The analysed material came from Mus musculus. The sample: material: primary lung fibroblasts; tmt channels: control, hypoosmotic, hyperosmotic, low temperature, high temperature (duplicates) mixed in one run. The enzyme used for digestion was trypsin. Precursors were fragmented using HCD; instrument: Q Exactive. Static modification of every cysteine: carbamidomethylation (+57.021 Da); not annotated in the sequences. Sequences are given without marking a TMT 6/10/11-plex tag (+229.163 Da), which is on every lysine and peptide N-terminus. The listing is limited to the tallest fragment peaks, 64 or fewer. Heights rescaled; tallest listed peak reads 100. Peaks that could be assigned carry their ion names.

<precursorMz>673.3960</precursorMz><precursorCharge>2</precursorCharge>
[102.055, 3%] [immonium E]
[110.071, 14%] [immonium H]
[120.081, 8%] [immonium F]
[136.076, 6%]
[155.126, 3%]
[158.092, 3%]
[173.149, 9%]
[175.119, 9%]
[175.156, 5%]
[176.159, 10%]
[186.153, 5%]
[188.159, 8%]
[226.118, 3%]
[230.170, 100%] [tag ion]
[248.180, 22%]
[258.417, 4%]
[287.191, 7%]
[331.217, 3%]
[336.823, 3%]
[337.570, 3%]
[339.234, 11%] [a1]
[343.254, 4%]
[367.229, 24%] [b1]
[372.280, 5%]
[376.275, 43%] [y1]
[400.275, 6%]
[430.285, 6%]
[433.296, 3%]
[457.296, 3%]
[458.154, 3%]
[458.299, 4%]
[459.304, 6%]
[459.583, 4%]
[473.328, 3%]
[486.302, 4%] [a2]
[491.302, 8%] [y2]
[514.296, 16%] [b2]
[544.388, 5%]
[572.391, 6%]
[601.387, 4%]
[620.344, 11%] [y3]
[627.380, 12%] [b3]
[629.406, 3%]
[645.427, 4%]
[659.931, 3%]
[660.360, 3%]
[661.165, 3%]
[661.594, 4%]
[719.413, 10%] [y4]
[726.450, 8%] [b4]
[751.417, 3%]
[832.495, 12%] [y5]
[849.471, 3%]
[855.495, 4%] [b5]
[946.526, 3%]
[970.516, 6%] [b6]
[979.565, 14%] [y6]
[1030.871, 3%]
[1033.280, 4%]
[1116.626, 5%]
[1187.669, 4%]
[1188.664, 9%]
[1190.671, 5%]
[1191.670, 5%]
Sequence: HFLVEDK
Assignment confidence: 99%
Modifications: only the fixed ones
Matched intensity: 57%
Bond coverage: 6 of 6
Protein: SEC24 homolog C, COPII coat complex component (Sec24c, G3X972)
Location: 1066-1072
Measured neutral mass: 1344.777 Da
Order not shown by the fragments: none